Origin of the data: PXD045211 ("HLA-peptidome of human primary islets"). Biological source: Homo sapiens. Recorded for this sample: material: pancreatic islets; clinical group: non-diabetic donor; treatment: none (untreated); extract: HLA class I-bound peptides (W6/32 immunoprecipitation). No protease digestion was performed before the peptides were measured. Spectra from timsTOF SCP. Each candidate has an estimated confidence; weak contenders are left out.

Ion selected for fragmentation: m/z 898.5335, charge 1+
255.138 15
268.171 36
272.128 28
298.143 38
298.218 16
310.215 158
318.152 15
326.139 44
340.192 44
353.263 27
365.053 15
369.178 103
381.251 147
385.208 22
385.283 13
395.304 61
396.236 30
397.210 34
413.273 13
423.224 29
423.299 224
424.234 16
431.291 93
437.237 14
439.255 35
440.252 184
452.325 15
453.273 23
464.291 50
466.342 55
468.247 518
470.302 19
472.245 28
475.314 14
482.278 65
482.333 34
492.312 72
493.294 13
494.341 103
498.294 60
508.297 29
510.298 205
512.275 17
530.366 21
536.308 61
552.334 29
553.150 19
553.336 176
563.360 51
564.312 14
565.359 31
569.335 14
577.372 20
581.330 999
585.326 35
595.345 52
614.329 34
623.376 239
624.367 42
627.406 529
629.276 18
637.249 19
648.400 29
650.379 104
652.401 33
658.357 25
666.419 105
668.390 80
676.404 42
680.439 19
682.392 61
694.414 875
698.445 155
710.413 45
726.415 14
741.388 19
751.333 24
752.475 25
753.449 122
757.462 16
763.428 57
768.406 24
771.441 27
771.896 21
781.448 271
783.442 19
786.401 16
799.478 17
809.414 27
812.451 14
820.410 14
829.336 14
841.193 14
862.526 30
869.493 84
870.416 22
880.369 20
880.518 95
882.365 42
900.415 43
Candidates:
- AEAPVILSV (99%)
Molecular formula: C41H71N9O13
Theoretical neutral mass: 897.5171 Da
Precursor mass error: +10.1 ppm
Explained intensity: 64%
Cleavages seen: 7 of 8
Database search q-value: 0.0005
Protein match: ADAMTS-like protein 3 (ADAMTSL3, P82987)
Position in protein: 1281-1289
Species: Homo sapiens
Measured neutral mass: 897.526 Da
Labelled peaks: 431.291 y4, 530.366 y5, 627.406 y6, 698.445 y7, 272.128 b3, 369.178 b4, 468.247 b5, 581.330 b6, 694.414 b7, 781.448 b8, 413.273 y4-H2O, 680.439 y7-H2O, 676.404 b7-H2O, 763.428 b8-H2O, 440.252 a5, 553.336 a6, 666.419 a7, 753.449 a8, 880.518 p-H2O, 268.171 internal APV, 298.143 internal EAP, 310.215 internal PVI, 381.251 internal APVI, 397.210 internal EAPV, 423.299 internal PVIL